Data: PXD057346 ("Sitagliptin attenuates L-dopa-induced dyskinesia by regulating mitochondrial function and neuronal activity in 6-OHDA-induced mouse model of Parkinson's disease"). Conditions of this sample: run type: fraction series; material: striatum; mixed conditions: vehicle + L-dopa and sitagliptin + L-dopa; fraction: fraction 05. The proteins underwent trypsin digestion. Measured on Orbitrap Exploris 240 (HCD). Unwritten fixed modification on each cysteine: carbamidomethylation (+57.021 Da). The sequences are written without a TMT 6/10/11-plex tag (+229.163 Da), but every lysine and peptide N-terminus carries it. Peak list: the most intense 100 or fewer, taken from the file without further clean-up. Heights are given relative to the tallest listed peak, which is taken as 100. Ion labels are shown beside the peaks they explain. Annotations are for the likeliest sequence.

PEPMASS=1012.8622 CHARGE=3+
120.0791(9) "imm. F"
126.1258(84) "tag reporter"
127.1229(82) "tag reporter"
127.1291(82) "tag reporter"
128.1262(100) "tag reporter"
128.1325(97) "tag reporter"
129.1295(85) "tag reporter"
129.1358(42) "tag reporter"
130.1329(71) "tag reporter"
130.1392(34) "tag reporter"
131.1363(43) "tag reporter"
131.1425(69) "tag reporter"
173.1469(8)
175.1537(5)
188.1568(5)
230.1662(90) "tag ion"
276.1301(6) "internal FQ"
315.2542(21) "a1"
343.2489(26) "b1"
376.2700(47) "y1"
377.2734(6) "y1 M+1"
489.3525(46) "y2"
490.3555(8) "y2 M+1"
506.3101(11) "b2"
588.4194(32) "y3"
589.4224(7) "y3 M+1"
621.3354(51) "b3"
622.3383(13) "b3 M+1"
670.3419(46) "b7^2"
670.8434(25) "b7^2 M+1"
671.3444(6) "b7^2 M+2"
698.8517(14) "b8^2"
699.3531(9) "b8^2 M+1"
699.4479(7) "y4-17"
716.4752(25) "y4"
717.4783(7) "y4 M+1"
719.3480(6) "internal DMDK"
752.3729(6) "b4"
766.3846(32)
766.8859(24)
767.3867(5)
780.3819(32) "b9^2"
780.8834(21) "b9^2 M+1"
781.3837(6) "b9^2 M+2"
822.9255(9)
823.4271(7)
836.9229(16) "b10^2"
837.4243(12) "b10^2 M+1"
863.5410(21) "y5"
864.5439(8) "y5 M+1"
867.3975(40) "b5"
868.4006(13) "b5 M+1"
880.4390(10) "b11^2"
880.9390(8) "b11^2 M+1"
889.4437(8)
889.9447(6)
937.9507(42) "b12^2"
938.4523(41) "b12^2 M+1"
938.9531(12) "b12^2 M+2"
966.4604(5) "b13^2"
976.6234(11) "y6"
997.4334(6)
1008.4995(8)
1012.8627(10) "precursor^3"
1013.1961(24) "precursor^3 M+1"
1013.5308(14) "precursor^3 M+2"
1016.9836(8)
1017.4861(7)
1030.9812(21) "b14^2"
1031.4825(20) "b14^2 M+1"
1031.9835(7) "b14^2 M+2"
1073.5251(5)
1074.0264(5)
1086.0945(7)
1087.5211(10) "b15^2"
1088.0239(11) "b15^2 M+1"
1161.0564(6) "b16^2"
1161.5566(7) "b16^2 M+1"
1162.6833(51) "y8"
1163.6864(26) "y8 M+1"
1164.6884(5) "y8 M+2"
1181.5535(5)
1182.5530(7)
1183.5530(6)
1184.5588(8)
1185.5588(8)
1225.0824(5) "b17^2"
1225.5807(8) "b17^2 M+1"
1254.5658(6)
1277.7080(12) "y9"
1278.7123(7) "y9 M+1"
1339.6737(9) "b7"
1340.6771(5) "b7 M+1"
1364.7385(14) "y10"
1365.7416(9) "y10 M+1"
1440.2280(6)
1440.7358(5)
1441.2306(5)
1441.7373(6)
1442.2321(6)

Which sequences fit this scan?
IYDMDKDGYISN(+0.98)GELFQVLK [99%]

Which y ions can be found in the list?
y1, y2, y3, y4, y5, y6, y8, y9 and y10.

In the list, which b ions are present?
b1, b2, b3, b4, b5, b7, b8, b9, b10, b11, b12, b13, b14, b15, b16 and b17.

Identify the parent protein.
Calcineurin subunit B type 1 (Ppp3r1, Q63810), residues 98 to 117.

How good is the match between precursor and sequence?
The deviation from the calculated m/z of 1012.8784 is -16.0 ppm.